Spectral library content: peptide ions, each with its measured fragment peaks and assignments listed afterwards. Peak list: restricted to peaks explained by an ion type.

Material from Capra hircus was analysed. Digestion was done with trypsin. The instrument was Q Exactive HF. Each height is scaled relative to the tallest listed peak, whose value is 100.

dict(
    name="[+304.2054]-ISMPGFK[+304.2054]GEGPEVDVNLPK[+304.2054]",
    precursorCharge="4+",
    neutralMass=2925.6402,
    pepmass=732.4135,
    mass_to_charge=[548.37,274.69,451.31,418.29,636.37,505.32,1027.04,920.50,778.44,685.41,920.00,806.95,618.35,487.31,227.10,187.11,155.08,608.37,284.12,441.20,775.50,790.44,127.09,104.05,390.30,199.11,937.51,215.10,713.92,214.12,969.52,102.06,661.45,329.15,764.44,911.50,1018.54,909.51],
    height=[100,42,41,34,21,20,18,18,16,14,13,13,11,11,10,8,8,7,7,6,6,6,5,5,4,4,4,4,3,3,3,3,3,2,2,2,2,2],
    ann=["y2","y2²⁺","y1","b1","b3","b2","b14²⁺","b12²⁺+i","b9²⁺","b7²⁺","b12²⁺","b10²⁺","b3-H2O","b2-H2O","int. PE","int. VD-CO","int. PG","a3","int. EGP","int. PEVD","y4","b5","int. PG-CO","imm. M","a1","int. PE-CO","b6","int. VD","b8²⁺","int. VN","b13²⁺","imm. E","y3","int. DVN","y16³⁺","b12-NH3²⁺","b14-NH3²⁺","a6"]
)
Est. probability: 99%

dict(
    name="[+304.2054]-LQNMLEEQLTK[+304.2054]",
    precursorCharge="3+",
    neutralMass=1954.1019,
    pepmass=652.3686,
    mass_to_charge=[660.39,451.31,791.44,552.36,418.29,104.05,546.35,102.06,904.52,101.07,1033.56,665.45,305.21,763.44,390.30,632.40],
    height=[100,68,61,51,44,38,35,35,28,24,23,18,18,17,7,6],
    ann=["b3","y1","b4","y2","b1","imm. M","b2","imm. E","b5","imm. Q","b6","y3","tag ion","a4","a1","a3"]
)
Est. probability: 99%

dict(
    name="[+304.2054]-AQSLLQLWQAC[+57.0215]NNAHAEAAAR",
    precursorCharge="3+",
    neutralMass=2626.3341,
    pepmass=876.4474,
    mass_to_charge=[159.09,704.42,945.57,817.51,110.07,591.33,1058.64,1255.56,588.31,101.07,175.12,376.25,388.23,910.45,1184.53,242.15,686.41,725.37,504.30,1024.51],
    height=[100,82,82,65,62,50,45,44,44,39,35,33,32,29,29,28,25,24,22,21],
    ann=["imm. W","b4","b6","b5","imm. H","b3","b7","y12","y6","imm. Q","y1","b1","y4","y9","y11","int. LQ","b4-H2O","y7","b2","y10"]
)
Est. probability: 99%

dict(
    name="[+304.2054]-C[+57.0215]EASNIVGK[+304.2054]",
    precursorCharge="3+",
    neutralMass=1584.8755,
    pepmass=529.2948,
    mass_to_charge=[102.05,451.31,508.34,866.39,594.28,607.40,665.32,465.24,752.35,734.33,433.30,566.29,637.32],
    height=[100,93,88,70,49,36,31,26,15,15,8,8,6],
    ann=["imm. E","y1","y2","b5","b2","y3","b3","b1","b4","b4-H2O","y1-H2O","a2","a3"]
)
Est. probability: 99%